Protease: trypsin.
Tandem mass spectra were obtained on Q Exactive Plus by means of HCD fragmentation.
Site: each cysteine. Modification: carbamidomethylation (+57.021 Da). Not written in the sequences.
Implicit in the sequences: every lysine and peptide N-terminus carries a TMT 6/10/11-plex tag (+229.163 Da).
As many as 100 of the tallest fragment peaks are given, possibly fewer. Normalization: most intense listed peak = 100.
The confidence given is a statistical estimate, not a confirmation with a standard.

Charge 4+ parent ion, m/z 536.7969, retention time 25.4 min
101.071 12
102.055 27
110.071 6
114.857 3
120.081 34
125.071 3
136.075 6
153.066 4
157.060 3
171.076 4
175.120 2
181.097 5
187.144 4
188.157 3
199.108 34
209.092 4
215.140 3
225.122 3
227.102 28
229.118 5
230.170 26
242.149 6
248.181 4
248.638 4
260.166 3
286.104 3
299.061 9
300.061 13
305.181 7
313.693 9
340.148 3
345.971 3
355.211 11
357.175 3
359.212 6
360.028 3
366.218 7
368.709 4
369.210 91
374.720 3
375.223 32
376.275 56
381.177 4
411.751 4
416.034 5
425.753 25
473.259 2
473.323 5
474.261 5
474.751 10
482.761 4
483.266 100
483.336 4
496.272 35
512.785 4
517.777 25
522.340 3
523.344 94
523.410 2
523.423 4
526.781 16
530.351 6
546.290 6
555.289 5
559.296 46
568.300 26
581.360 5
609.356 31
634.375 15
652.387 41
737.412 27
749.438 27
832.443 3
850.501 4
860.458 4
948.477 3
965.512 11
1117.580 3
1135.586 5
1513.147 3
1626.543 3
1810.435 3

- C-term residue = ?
  Residue: lysine (K).

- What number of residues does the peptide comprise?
  The peptide has 14 residues.

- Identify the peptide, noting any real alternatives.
  EHLQLDSTLEPEFK
Probability correct: 0.99

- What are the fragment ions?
  101.071	immonium Q
102.055	immonium E
110.071	immonium H
120.081	immonium F
187.144	int(TL-CO)
199.108	int(EP-CO)
209.092	int(EP-H2O)
215.140	int(TL)
227.102	int(EP)
229.118	int(LD)
230.170	tag ion
242.149	int(LQ)
248.638	b2++
305.181	b3++
357.175	int(QLD)
359.212	b1
366.218	y4-H2O++
369.210	b4++
375.223	y4++
376.275	y1
425.753	b5++
474.261	b6-H2O++
474.751	b6-NH3++
483.266	b6++
496.272	b2
517.777	b7-H2O++
523.344	y2
526.781	b7++
568.300	b8-H2O++
581.360	a3
609.356	b3
634.375	y3-H2O
652.387	y3
737.412	b4
749.438	y4
850.501	b5
1135.586	b8-H2O

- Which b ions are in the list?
  b1, b2, b3, b4, b5, b6 and b7.